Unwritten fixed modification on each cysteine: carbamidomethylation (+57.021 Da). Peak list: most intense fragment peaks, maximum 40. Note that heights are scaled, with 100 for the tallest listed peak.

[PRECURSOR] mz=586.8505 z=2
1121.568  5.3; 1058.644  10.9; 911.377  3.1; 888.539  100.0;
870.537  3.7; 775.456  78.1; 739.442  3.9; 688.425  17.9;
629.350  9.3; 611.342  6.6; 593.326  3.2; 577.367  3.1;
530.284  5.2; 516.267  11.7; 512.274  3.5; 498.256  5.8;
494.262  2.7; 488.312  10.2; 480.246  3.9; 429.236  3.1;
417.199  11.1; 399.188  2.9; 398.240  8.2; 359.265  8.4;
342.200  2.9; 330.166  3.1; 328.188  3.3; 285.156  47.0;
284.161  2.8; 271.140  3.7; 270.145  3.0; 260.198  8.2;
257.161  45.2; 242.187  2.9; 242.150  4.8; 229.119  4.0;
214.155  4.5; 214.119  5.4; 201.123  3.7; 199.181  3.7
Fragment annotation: 201.123 is IS internal, 229.119 is VE internal, 242.187 is y(2)-18, 257.161 is a(3), 260.198 is y(2), 285.156 is b(3), 328.188 is VEV internal, 330.166 is TVE internal, 342.200 is EVL internal, 359.265 is y(3), 398.240 is b(4), 417.199 is STVE internal, 429.236 is TVEV internal, 488.312 is y(4), 688.425 is y(6), 775.456 is y(7), 870.537 is y(8)-18, 888.539 is y(8), 1058.644 is y(10)
Candidate: [+43.0058]-AGIISTVEVLK
Estimated probability: 99%
Calculated monoisotopic mass: 1171.6812 Da
Error: +4.4 ppm
Matched intensity: 79%
Protein match: Puromycin-sensitive aminopeptidase (NPEPPS, P55786)
Position in protein: 628-638
Order not fixed by the main ion series: G2-I3, T6-V7, L10-K11

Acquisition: Organism: Homo sapiens. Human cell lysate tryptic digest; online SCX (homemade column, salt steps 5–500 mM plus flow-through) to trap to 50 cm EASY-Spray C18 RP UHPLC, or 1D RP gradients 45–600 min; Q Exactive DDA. Sample details: run type: fraction series; material: cell lysate tryptic digest; method: 2D SCX-RP UHPLC-MS/MS, long gradients; fraction: SCX flow-through. Enzyme: trypsin. Method used for fragmentation: HCD.